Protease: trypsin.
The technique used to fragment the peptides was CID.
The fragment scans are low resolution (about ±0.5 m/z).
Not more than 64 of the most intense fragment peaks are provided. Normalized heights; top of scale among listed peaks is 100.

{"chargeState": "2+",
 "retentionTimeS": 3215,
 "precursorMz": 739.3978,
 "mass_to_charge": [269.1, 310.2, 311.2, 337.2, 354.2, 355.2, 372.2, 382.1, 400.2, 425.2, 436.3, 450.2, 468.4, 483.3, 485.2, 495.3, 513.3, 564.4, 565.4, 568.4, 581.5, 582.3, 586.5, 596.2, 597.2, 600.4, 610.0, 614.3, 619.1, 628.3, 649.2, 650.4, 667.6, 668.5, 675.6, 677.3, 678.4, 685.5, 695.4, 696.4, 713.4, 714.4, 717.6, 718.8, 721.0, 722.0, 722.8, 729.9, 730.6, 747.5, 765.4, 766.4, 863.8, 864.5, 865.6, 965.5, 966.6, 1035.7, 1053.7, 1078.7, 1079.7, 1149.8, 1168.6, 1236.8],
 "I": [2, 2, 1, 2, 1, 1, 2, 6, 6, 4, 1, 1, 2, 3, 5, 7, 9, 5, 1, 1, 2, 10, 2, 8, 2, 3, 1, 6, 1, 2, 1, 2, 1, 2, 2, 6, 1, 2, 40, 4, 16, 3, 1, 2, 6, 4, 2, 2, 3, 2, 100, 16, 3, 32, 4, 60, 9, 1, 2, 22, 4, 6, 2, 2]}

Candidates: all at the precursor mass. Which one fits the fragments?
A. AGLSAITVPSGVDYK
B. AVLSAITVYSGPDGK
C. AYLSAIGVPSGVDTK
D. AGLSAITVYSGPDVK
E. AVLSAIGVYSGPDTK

A, namely AGLSAITVPSGVDYK.

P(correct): 99%
Assigned peaks:
310.2	y(2)
372.2	a(5)
382.1	b(5)-18
400.2	b(5)
425.2	y(3)
483.3	y(9)^2+
485.2	a(6)
495.3	b(6)-18
513.3	b(6)
564.4	y(5)-17
565.4	y(5)-17 iso1
581.5	y(5)
596.2	b(7)-18
597.2	b(7)-18 iso1
614.3	b(7)
685.5	a(8)
695.4	b(8)-18
696.4	b(8)-18 iso1
713.4	b(8)
714.4	b(8) iso1
730.6	precursor-18^2+
765.4	y(7)
766.4	y(7) iso1
864.5	y(8)
865.6	y(8) iso1
965.5	y(9)
966.6	y(9) iso1
1053.7	b(12)
1078.7	y(10)
1079.7	y(10) iso1
1149.8	y(11)
1168.6	b(13)
1236.8	y(12)